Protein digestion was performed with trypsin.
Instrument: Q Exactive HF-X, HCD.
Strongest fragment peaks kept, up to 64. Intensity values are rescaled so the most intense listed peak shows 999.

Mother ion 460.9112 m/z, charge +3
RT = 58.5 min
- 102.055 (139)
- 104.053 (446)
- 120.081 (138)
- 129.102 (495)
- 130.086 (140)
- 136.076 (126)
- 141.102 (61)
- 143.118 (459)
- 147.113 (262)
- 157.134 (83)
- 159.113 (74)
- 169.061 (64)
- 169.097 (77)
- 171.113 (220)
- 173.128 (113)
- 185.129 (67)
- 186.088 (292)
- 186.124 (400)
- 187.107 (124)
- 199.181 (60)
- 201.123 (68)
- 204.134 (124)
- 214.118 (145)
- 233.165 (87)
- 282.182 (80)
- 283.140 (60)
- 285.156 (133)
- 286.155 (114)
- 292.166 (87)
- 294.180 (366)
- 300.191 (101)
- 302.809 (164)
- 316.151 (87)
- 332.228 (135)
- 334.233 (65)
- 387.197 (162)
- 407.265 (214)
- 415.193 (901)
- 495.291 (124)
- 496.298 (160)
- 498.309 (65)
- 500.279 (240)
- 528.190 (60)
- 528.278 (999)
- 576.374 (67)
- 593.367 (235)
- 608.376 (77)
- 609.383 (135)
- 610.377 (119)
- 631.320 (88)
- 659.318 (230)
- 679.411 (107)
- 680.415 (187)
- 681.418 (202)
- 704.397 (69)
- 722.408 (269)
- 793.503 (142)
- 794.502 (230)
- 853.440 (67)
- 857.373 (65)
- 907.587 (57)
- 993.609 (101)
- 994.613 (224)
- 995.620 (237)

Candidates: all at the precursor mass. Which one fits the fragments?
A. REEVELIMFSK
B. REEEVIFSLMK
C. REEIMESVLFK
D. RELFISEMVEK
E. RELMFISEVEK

C fits best.

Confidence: 0.99
Peaks accounted for:
147.113  y1
294.180  y2
407.265  y3
204.134  y3(2+)
593.367  y5
722.408  y6
415.193  b3
528.278  b4
659.318  b5
129.102  y1-18
130.086  y1-17
704.397  y6-18
387.197  a3
500.279  a4
631.320  a5
159.113  int SV-28
169.097  int SV-18
187.107  int SV
282.182  int SVL-18
300.191  int SVL
316.151  int ESV
102.055  Imm-E
104.053  Imm-M
120.081  Imm-F